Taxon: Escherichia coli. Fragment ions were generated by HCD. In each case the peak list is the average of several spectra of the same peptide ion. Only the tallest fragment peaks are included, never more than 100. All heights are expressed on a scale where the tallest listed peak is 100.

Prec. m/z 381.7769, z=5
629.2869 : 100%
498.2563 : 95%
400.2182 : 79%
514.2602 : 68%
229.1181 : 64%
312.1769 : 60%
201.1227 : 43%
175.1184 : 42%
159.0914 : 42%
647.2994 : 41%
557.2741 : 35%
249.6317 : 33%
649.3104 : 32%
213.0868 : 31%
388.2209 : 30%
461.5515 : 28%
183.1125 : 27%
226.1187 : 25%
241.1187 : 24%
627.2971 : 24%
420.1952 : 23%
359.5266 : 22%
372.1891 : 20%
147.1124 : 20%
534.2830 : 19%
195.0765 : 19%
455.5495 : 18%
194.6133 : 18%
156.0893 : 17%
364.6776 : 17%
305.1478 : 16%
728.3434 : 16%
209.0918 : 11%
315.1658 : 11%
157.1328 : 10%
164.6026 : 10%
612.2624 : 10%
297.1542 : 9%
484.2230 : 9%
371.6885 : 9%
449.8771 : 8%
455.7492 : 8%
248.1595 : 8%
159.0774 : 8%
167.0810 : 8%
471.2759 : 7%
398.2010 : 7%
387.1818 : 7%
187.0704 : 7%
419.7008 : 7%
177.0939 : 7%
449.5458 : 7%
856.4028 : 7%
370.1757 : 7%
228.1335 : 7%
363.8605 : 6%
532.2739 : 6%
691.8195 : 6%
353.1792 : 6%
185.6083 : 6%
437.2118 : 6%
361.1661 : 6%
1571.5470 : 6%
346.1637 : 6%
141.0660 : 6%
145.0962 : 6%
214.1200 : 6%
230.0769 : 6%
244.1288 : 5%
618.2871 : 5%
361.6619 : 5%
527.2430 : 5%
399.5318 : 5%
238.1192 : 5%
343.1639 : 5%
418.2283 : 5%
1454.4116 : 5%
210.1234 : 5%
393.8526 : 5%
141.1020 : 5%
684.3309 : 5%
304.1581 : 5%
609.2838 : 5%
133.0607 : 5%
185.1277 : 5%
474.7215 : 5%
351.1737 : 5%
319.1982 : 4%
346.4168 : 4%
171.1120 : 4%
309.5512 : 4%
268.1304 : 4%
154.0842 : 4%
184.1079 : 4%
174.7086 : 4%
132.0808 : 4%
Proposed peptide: DKQSGEM[Oxidation]KEQTEWHR
Est. probability: 99%
Formula: C78H121N25O29S; Backbone bonds with an ion: 9 of 14; Residues whose order the peaks leave open: D1-K2, S4-M7, K8-E9
Fragment assignments: 159.0914 [imm. W] | 175.1184 [y1+] | 226.1187 [b2-H2O+] | 241.1187 [y3-NH3++] | 244.1288 [b2+] | 249.6317 [y3++] | 305.1478 [y4-H2O++] | 312.1769 [y2+] | 364.6776 [y5++] | 372.1891 [b3+] | 419.7008 [y6-H2O++] | 420.1952 [y6-NH3++] | 484.2230 [y7-H2O++] | 498.2563 [y3+] | 557.2741 [y8++] | 609.2838 [y4-H2O+] | 627.2971 [y4+] | 728.3434 [y5+] | 856.4028 [y6+]